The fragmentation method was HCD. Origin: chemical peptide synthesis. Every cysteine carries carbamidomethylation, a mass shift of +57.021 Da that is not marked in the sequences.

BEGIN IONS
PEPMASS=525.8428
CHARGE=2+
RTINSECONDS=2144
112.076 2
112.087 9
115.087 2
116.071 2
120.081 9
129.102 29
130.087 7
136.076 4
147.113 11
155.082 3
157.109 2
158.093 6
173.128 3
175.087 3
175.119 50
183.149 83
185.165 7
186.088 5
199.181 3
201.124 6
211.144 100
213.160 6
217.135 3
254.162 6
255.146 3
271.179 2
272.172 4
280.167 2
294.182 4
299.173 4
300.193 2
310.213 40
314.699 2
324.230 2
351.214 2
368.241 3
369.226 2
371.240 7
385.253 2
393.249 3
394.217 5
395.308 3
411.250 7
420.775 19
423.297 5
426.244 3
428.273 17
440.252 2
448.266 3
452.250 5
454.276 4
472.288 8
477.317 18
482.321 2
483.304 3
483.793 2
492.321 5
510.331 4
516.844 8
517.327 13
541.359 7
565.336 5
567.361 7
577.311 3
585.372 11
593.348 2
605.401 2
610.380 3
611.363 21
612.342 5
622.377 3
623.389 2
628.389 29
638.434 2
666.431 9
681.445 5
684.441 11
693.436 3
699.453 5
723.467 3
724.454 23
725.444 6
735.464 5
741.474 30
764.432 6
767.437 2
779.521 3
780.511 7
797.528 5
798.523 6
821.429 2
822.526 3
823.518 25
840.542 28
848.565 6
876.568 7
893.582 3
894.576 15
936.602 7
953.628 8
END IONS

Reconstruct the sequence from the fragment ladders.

A precursor at m/z 525.8428 with charge 2+ means a neutral mass of 1049.671 Da.

We read the y series from the C-terminus, starting from water plus a proton (19.018):
y1 175.119: +156.101 = R
y3 428.273: +253.154 = possibly P + R (order not shown)
y4 541.359: +113.086 = L/I
y5 628.389: +87.030 = S
y6 741.474: +113.085 = L/I
y7 840.542: +99.068 = V
y8 953.628: +113.086 = L/I
From the final y ion to the whole peptide (MH+): 97.05 = P

With a proton (1.007) as the starting point, the b ladder from the N-terminus reads:
b2 211.144: +210.137 = possibly L/I + P (order not shown)
b3 310.213: +99.069 = V
b4 423.297: +113.084 = L/I
b5 510.331: +87.034 = S
b ion 876.568: +366.237 = a stretch that the mass alone does not identify
Last b ion to whole peptide (MH+, less water): 156.10 = R

That gives PLVLSL(253.154 Da)R; these steps do not settle the rest. Mass does not tell L from I, so L stands for either.

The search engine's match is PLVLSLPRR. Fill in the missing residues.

The gap of 253.154 is PR, calculated 253.154.
Peptide mass: 1049.671 Da (calculated).

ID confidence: confident
Assignments: immonium R-NH3 112.087 | y(1)-H2O 157.109 | y(1)-NH3 158.093 | int LS-CO 173.128 | y(1) 175.119 | a(2) 183.149 | int LV-CO 185.165 | int LS 201.124 | b(2) 211.144 | int LV 213.160 | int PR 254.162 | y(4) 2+ 271.179 | int VLS 300.193 | b(3) 310.213 | y(5) 2+ 314.699 | y(6) 2+ 371.240 | y(3)-NH3 411.250 | y(7) 2+ 420.775 | b(4) 423.297 | y(3) 428.273 | int SLPR 454.276 | y(8) 2+ 477.317 | b(5)-H2O 492.321 | b(5) 510.331 | precursor-NH3 2+ 517.327 | y(4) 541.359 | b(6)-H2O 605.401 | y(5)-H2O 610.380 | y(5)-NH3 611.363 | y(5) 628.389 | y(6)-H2O 723.467 | y(6)-NH3 724.454 | y(6) 741.474 | y(7)-H2O 822.526 | y(7)-NH3 823.518 | y(7) 840.542 | b(8) 876.568 | y(8)-NH3 936.602 | y(8) 953.628